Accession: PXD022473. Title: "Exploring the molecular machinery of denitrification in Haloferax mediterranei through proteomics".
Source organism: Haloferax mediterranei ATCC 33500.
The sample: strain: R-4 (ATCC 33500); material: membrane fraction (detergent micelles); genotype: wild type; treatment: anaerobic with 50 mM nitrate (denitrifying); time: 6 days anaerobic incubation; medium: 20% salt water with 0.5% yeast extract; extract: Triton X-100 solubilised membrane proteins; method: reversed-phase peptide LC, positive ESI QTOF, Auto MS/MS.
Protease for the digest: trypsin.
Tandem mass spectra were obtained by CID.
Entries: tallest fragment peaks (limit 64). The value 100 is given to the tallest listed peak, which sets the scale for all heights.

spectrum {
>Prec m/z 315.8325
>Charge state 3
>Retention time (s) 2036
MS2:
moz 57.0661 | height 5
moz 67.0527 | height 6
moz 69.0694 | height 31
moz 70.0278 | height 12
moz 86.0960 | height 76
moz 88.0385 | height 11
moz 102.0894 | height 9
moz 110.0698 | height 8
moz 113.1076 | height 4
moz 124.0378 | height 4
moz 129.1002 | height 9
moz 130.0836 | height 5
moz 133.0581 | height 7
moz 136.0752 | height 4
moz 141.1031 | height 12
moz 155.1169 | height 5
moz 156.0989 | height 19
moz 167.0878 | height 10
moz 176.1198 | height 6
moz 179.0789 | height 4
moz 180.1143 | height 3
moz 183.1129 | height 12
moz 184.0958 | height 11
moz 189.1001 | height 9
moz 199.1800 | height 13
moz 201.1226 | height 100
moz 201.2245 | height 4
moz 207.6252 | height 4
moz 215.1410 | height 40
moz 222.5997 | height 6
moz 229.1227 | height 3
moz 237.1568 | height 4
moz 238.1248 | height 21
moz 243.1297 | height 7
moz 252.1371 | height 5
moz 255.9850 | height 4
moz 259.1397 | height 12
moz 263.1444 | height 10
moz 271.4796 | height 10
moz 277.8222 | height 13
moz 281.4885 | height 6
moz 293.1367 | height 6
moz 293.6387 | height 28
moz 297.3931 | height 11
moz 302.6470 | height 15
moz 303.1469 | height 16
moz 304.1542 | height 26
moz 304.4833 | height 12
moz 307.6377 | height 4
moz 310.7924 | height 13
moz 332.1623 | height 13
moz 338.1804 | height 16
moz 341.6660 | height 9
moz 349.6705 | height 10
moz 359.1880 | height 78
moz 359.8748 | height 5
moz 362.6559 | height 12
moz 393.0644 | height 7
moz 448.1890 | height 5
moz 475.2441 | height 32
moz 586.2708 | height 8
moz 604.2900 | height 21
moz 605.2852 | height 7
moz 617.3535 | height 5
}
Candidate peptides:
- DILEHYR | 0.95
Calculated mass: 944.4716 Da; Matched intensity: 47%; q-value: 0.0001; From protein: 30S ribosomal protein S6--L-glutamate ligase (HFX_2828, I3R8E0); Protein's organism: Haloferax mediterranei; Measured neutral mass: 944.476 Da
Annotated peaks: 338.1804 = y2+, 475.2441 = y3+, 238.1248 = y3++, 604.2900 = y4+, 302.6470 = y4++, 359.1880 = y5++, 229.1227 = b2+, 586.2708 = y4-H2O+, 293.6387 = y4-H2O++, 88.0385 = a1+, 201.1226 = a2+, 86.0960 = L/I immonium, 110.0698 = H immonium, 136.0752 = Y immonium